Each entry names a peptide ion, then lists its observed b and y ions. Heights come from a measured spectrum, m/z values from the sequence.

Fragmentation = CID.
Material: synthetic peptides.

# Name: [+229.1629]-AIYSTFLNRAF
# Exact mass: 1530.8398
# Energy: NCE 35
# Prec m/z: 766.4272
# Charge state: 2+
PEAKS
  301.207:0.29 b1
  384.214:0.02 y6++
  393.224:0.03 y3
  414.291:0.27 b2
  478.253:0.01 y8++
  507.267:0.07 y4
  559.785:0.03 y9++
  577.355:0.27 b3
  616.327:0.04 y10++
  620.352:0.14 y5
  648.369:1.00 b9++
  664.387:0.28 b4
  683.888:0.25 b10++
  868.468:0.13 y7
  912.503:0.29 b6
  955.500:0.30 y8
  1025.587:0.29 b7
  1118.563:0.43 y9
  1139.630:0.06 b8
  1231.647:0.26 y10

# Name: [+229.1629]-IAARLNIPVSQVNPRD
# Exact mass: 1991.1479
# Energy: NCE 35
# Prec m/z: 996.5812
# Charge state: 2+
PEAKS
  343.254:0.08 b1
  387.199:0.08 y3
  414.291:0.08 b2
  600.310:0.08 y5
  641.430:0.12 b4
  696.930:0.12 b11++
  728.369:0.04 y6
  746.464:0.12 b12++
  754.514:0.08 b5
  789.939:0.08 y14++
  803.486:0.33 b13++
  815.401:0.12 y7
  825.458:0.12 y15++
  852.012:0.25 b14++
  868.557:0.08 b6
  914.469:0.08 y8
  930.062:1.00 b15++
  981.641:0.25 b7
  1011.522:0.33 y9
  1124.606:0.08 y10
  1177.762:0.04 b9
  1238.649:0.08 y11
  1264.794:0.04 b10
  1351.733:0.17 y12
  1392.852:0.08 b11
  1491.921:0.08 b12
  1605.964:0.25 b13

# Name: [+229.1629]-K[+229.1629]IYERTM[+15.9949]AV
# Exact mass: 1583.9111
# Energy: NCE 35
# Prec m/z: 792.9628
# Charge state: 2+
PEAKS
  574.863:1.00 b5++
  698.905:1.00 b7++
  734.423:1.00 b8++
  992.618:1.00 b4

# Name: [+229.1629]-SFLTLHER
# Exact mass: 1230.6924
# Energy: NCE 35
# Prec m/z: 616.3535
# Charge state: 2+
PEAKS
  175.119:0.15 y1
  304.162:0.10 y2
  317.202:0.28 b1
  441.220:0.20 y3
  458.256:0.03 y7++
  464.271:0.65 b2
  529.298:0.84 b7++
  554.305:0.25 y4
  577.355:0.64 b3
  655.352:0.34 y5
  678.402:0.51 b4
  768.436:0.34 y6
  791.486:1.00 b5
  915.505:0.39 y7
  928.545:0.41 b6
  1057.588:0.87 b7

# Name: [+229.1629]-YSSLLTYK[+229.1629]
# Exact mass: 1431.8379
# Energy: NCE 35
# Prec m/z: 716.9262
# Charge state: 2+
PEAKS
  376.276:0.60 y1
  377.239:0.10 y4++
  393.234:0.40 b1
  480.266:0.26 b2
  539.339:0.71 y2
  567.298:0.37 b3
  640.387:1.00 y3
  680.382:0.69 b4
  753.471:0.64 y4
  793.466:0.72 b5
  866.555:0.28 y5
  894.513:0.39 b6
  953.587:0.30 y6
  1040.619:0.73 y7
  1057.577:0.13 b7

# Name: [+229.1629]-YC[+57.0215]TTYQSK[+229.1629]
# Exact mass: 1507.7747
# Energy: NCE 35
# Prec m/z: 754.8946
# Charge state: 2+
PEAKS
  376.276:0.38 y1
  393.234:0.42 b1
  428.242:0.02 y5++
  463.308:0.78 y2
  553.264:0.34 b2
  591.366:0.50 y3
  654.312:0.33 b3
  855.477:0.44 y5
  918.423:0.41 b5
  956.525:0.67 y6
  1046.481:0.58 b6
  1116.556:1.00 y7
  1133.513:0.30 b7

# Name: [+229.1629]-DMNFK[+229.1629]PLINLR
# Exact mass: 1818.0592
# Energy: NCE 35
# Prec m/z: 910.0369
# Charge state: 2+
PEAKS
  288.203:0.01 y2
  345.197:0.06 b1
  402.246:0.03 y3
  476.238:0.03 b2
  515.330:0.02 y4
  541.866:0.01 y7++
  547.807:0.04 b5++
  590.281:0.04 b3
  596.333:0.01 b6++
  615.400:0.04 y8++
  652.875:0.07 b7++
  672.422:0.04 y9++
  709.418:0.11 b8++
  725.467:0.24 y6
  737.942:1.00 y10++
  766.439:0.16 b9++
  822.981:0.15 b10++
  1082.725:0.06 y7
  1094.607:0.17 b5
  1229.793:0.05 y8
  1304.744:0.03 b7
  1343.836:0.05 y9
  1417.828:0.02 b8
  1474.877:0.06 y10
  1531.871:0.02 b9
  1644.955:0.06 b10

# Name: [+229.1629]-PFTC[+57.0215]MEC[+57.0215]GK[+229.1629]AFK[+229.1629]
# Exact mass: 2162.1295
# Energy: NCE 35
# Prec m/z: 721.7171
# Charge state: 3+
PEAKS
  376.276:0.39 y1
  474.291:0.15 b2
  476.323:0.09 y4++
  504.834:0.17 y5++
  523.344:0.37 y2
  575.339:0.22 b3
  584.849:0.54 y6++
  594.381:0.35 y3
  649.371:0.20 y7++
  714.891:0.02 y8++
  735.370:0.13 b4
  785.385:0.61 b9++
  794.906:0.33 y9++
  820.904:0.50 b10++
  845.430:0.54 y10++
  866.410:0.11 b5
  894.438:0.43 b11++
  918.964:0.22 y11++
  951.639:0.04 y4
  995.453:1.00 b6
  1008.661:0.11 y5
  1155.483:0.07 b7
  1168.691:0.07 y6
  1212.505:0.07 b8
  1297.734:0.04 y7
  1428.774:0.02 y8

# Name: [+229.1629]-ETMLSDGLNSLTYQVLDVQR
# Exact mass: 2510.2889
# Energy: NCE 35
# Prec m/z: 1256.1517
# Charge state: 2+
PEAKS
  359.213:0.04 b1
  402.246:0.10 y3
  460.260:0.10 b2
  517.273:0.05 y4
  591.301:0.18 b3
  617.843:0.02 y10++
  630.357:0.06 y5
  704.385:0.12 b4
  718.381:0.02 y12++
  729.425:0.06 y6
  791.417:0.05 b5
  803.433:0.02 y14++
  857.484:0.09 y7
  906.444:1.00 b6
  963.465:0.11 b7
  1020.547:0.11 y8
  1076.550:0.17 b8
  1121.595:0.25 y9
  1190.592:0.12 b9
  1234.679:0.10 y10
  1277.625:0.07 b10
  1321.711:0.12 y11
  1390.708:0.07 b11
  1435.754:0.17 y12
  1491.756:0.05 b12
  1548.838:0.04 y13
  1605.859:0.91 y14
  1654.820:0.05 b13
  1720.886:0.10 y15
  1782.878:0.08 b14
  1807.918:0.21 y16
  1881.947:0.06 b15
  1921.003:0.04 y17
  1995.031:0.09 b16

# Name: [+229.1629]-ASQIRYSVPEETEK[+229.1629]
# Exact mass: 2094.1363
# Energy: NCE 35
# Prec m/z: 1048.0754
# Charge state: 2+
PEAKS
  376.276:0.27 y1
  388.239:0.03 b2
  505.318:0.07 y2
  516.298:0.07 b3
  606.366:0.20 y3
  629.382:0.07 b4
  733.888:0.07 y10++
  735.409:0.20 y4
  745.396:0.10 b11++
  785.483:0.07 b5
  790.430:0.03 y11++
  854.459:0.03 y12++
  860.441:0.17 b13++
  948.546:0.13 b6
  961.504:1.00 y6
  1035.578:0.07 b7
  1134.647:0.33 b8
  1310.668:0.10 y9
  1360.742:0.20 b10
  1466.769:0.07 y10
  1489.785:0.27 b11
  1579.853:0.03 y11
  1719.875:0.27 b13

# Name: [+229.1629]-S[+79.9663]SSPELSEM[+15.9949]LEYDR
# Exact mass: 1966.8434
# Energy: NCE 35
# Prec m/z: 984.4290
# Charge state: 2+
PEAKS
  290.146:0.01 y2
  397.169:0.17 b1
  453.209:0.18 y3
  484.201:0.04 b2
  486.211:0.01 y7++
  571.233:0.18 b3
  582.252:0.11 y4
  586.269:0.13 y9++
  650.790:0.04 y10++
  668.285:0.12 b4
  695.336:0.12 y5
  699.316:0.24 y11++
  742.832:0.06 y12++
  786.348:0.10 y13++
  797.328:0.33 b5
  842.371:0.29 y6
  910.412:0.43 b6
  971.414:0.11 y7
  997.444:0.01 b7
  1058.446:0.26 y8
  1126.487:0.16 b8
  1171.530:0.30 y9
  1273.522:0.05 b9
  1300.573:0.09 y10
  1386.606:0.09 b10
  1397.625:1.00 y11
  1484.657:0.13 y12
  1515.649:0.16 b11
  1571.689:0.20 y13
  1678.712:0.04 b12
  1793.739:0.25 b13

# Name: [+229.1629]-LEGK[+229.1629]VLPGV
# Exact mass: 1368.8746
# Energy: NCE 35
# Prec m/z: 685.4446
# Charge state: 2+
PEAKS
  272.160:0.03 y3
  343.254:0.02 b1
  443.792:0.06 b4++
  472.297:0.04 b2
  493.326:0.18 b5++
  549.868:1.00 b6++
  598.394:0.03 b7++
  626.905:0.12 b8++
  886.576:0.01 b4
  898.592:0.03 y7
  985.645:0.03 b5
  1027.635:0.02 y8
  1098.729:0.07 b6

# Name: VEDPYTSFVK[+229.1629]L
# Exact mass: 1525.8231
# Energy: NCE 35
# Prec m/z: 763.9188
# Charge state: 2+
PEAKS
  229.118:0.02 b2
  344.145:0.04 b3
  441.198:0.01 b4
  462.292:0.01 y6++
  489.360:0.34 y2
  543.823:0.04 y7++
  588.428:0.22 y3
  592.350:0.51 y8++
  604.261:0.09 b5
  649.863:0.40 y9++
  698.372:1.00 b10++
  705.309:0.13 b6
  714.385:0.23 y10++
  735.497:0.79 y4
  792.341:0.09 b7
  822.529:0.23 y5
  923.576:0.14 y6
  939.409:0.14 b8
  1038.478:0.17 b9
  1086.640:0.02 y7
  1183.692:0.13 y8
  1298.719:0.06 y9